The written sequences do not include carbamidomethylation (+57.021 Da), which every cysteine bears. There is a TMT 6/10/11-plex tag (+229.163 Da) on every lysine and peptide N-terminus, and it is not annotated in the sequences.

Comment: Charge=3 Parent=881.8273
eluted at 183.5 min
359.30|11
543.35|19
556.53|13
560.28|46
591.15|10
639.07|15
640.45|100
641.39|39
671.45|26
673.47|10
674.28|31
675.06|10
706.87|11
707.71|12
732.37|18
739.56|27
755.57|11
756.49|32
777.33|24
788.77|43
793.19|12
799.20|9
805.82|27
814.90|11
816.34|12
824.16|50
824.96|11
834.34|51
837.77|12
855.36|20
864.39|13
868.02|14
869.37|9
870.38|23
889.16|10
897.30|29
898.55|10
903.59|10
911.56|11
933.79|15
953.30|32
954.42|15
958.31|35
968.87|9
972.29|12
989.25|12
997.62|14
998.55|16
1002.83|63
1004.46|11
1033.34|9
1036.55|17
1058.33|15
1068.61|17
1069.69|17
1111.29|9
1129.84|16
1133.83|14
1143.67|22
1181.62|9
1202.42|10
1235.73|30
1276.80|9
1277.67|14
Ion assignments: [(359.30, "y3"), (543.35, "y5 or b3"), (640.45, "y6"), (641.39, "y6 iso1"), (674.28, "b4"), (732.37, "b12²⁺"), (739.56, "y7"), (788.77, "b13²⁺"), (814.90, "b14-H2O²⁺"), (824.16, "b14²⁺"), (953.30, "b16²⁺"), (997.62, "y9"), (1002.83, "b17²⁺"), (1068.61, "y10"), (1181.62, "y11"), (1276.80, "b10")]
Shortlist:
1) TLVMPVTSAFGELAEEVPLAALR - 99%
Mods: only the fixed ones | Elemental formula: C117[13C]4H200N27[15N]O35S | Calculated monoisotopic mass: 2642.4556 Da | Mass error: +1.7 ppm | Source protein: Uncharacterized protein (PAPYR_223, A0ABQ8UV56) | Species: Paratrimastix pyriformis | Observed mass: 2642.460 Da

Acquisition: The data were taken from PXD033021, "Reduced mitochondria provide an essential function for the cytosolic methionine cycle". The analysed material came from Paratrimastix pyriformis. Sample details: material: cells; tmt channels: differential centrifugation subcellular fractions (LOPIT). Digestion: trypsin. Spectra from Orbitrap Fusion, fragmentation method CID. MS2 resolution: low (0.5 m/z tolerance).